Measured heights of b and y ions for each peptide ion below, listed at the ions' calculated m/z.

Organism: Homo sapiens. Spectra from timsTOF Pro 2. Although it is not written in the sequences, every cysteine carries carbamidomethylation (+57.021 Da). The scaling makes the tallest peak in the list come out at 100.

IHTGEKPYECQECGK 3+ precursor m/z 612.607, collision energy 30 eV
<peaks>
1472.647 ... 26 [b12]
1170.455 ... 32 [y9]
1073.403 ... 24 [y8]
910.339 ... 27 [y7]
861.864 ... 34 [y14²⁺]
793.335 ... 100 [y13²⁺]
781.297 ... 6 [y6]
742.811 ... 32 [y12²⁺]
649.779 ... 47 [y10²⁺]
621.266 ... 27 [y5]
585.731 ... 29 [y9²⁺]
493.208 ... 21 [y4]
364.165 ... 38 [y3]
352.198 ... 23 [b3]
251.150 ... 31 [b2]
</peaks>

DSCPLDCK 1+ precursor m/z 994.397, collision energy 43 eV
<peaks>
879.370 ... 74 [y7]
848.291 ... 61 [b7]
688.261 ... 100 [b6]
632.307 ... 60 [y5]
307.143 ... 39 [y2]
</peaks>

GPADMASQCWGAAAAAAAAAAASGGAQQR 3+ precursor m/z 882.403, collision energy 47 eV
<peaks>
1413.719 ... 10 [y17]
1342.682 ... 17 [y16]
1303.519 ... 27 [b13]
1232.482 ... 26 [b12]
1200.608 ... 8 [y14]
1161.445 ... 17 [b11]
1129.571 ... 24 [y13]
1104.424 ... 13 [b10]
1058.534 ... 15 [y12]
987.497 ... 14 [y11]
918.344 ... 17 [b9]
916.460 ... 42 [y10]
845.422 ... 66 [y9]
774.385 ... 85 [y8]
758.314 ... 13 [b8]
707.363 ... 31 [y17²⁺]
703.348 ... 100 [y7]
630.255 ... 20 [b7]
616.316 ... 81 [y6]
559.295 ... 29 [y5]
543.223 ... 25 [b6]
502.273 ... 26 [y4]
472.186 ... 37 [b5]
431.236 ... 17 [y3]
423.215 ... 13 [y9²⁺]
303.178 ... 39 [y2]
</peaks>

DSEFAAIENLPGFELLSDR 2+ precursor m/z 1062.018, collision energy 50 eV
<peaks>
1502.785 ... 64 [y13]
1389.701 ... 43 [y12]
1146.615 ... 78 [y10]
1090.505 ... 70 [b10]
1033.531 ... 71 [y9]
977.421 ... 50 [b9]
879.457 ... 38 [y7]
863.378 ... 72 [b8]
734.336 ... 70 [b7]
621.251 ... 100 [b6]
550.214 ... 81 [b5]
490.262 ... 95 [y4]
479.177 ... 62 [b4]
377.178 ... 73 [y3]
</peaks>

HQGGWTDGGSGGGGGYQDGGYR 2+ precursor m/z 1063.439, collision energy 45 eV
<peaks>
1560.631 ... 10 [y17]
1459.583 ... 32 [y16]
1344.556 ... 72 [y15]
1230.513 ... 52 [y13]
1097.439 ... 27 [b12]
1086.460 ... 41 [y11]
1040.418 ... 35 [b11]
983.397 ... 72 [b10]
915.396 ... 43 [y8]
858.374 ... 57 [y7]
839.343 ... 20 [b8]
782.322 ... 38 [b7]
567.252 ... 58 [y5]
566.247 ... 82 [b5]
452.225 ... 100 [y4]
266.125 ... 41 [b2]
</peaks>

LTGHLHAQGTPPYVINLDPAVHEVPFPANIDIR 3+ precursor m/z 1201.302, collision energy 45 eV
<peaks>
1293.689 ... 100 [y23²⁺]
1280.669 ... 47 [b24²⁺]
1270.679 ... 62 [y11]
1166.614 ... 52 [b22²⁺]
1141.636 ... 63 [y10]
1042.568 ... 72 [y9]
1016.527 ... 54 [b10]
964.505 ... 72 [b18²⁺]
952.007 ... 58 [y17²⁺]
906.991 ... 54 [b17²⁺]
858.458 ... 47 [b8]
837.952 ... 49 [y15²⁺]
798.447 ... 19 [y7]
730.399 ... 51 [b7]
704.373 ... 63 [y12²⁺]
659.362 ... 54 [b6]
516.314 ... 54 [y4]
288.203 ... 27 [y2]
</peaks>

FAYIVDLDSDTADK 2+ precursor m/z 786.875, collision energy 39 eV
<peaks>
1354.637 ... 29 [y12]
1191.574 ... 100 [y11]
1078.490 ... 68 [y10]
979.421 ... 48 [y9]
864.395 ... 41 [y8]
822.440 ... 43 [b7]
751.310 ... 66 [y7]
709.356 ... 28 [b6]
636.284 ... 69 [y6]
594.329 ... 14 [b5]
495.260 ... 65 [b4]
434.225 ... 68 [y4]
382.176 ... 53 [b3]
333.177 ... 56 [y3]
</peaks>

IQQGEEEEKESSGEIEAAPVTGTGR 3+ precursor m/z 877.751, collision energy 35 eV
<peaks>
1287.570 ... 46 [b11]
958.495 ... 54 [y10]
937.419 ... 58 [b17²⁺]
901.900 ... 40 [b16²⁺]
837.379 ... 47 [b15²⁺]
829.453 ... 30 [y9]
814.358 ... 55 [b7]
780.837 ... 47 [b14²⁺]
758.416 ... 25 [y8]
687.378 ... 57 [y7]
556.273 ... 40 [b5]
390.210 ... 43 [y4]
344.193 ... 100 [y7²⁺]
</peaks>

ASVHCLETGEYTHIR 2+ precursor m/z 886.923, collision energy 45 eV
<peaks>
1378.642 ... 67 [y11]
1348.584 ... 55 [b12]
1247.536 ... 52 [b11]
1218.611 ... 77 [y10]
1105.527 ... 63 [y9]
1084.473 ... 85 [b10]
976.485 ... 68 [y8]
898.409 ... 68 [b8]
875.437 ... 54 [y7]
818.416 ... 92 [y6]
797.361 ... 85 [b7]
689.373 ... 89 [y5]
668.318 ... 83 [b6]
555.234 ... 59 [b5]
425.262 ... 38 [y3]
395.204 ... 100 [b4]
</peaks>

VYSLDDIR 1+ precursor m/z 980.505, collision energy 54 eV
<peaks>
806.393 ... 94 [b7]
718.373 ... 6 [y6]
693.309 ... 40 [b6]
631.341 ... 62 [y5]
578.282 ... 53 [b5]
403.230 ... 54 [y3]
288.203 ... 100 [y2]
</peaks>

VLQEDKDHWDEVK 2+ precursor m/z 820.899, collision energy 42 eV
<peaks>
1428.639 ... 93 [y11]
1395.618 ... 75 [b11]
1300.580 ... 93 [y10]
1266.575 ... 42 [b10]
1171.538 ... 84 [y9]
1056.511 ... 25 [y8]
965.469 ... 82 [b8]
928.416 ... 63 [y7]
828.410 ... 48 [b7]
813.389 ... 88 [y6]
713.383 ... 35 [b6]
676.330 ... 72 [y5]
585.288 ... 100 [b5]
490.251 ... 75 [y4]
470.261 ... 60 [b4]
375.224 ... 92 [y3]
341.218 ... 62 [b3]
246.181 ... 69 [y2]
213.160 ... 33 [b2]
</peaks>

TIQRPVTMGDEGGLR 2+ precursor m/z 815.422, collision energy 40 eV
<peaks>
1131.546 ... 32 [y11]
1099.556 ... 45 [b10]
927.508 ... 25 [b8]
703.337 ... 35 [y7]
695.420 ... 41 [b6]
531.289 ... 58 [y5]
499.299 ... 57 [b4]
402.246 ... 100 [y4]
</peaks>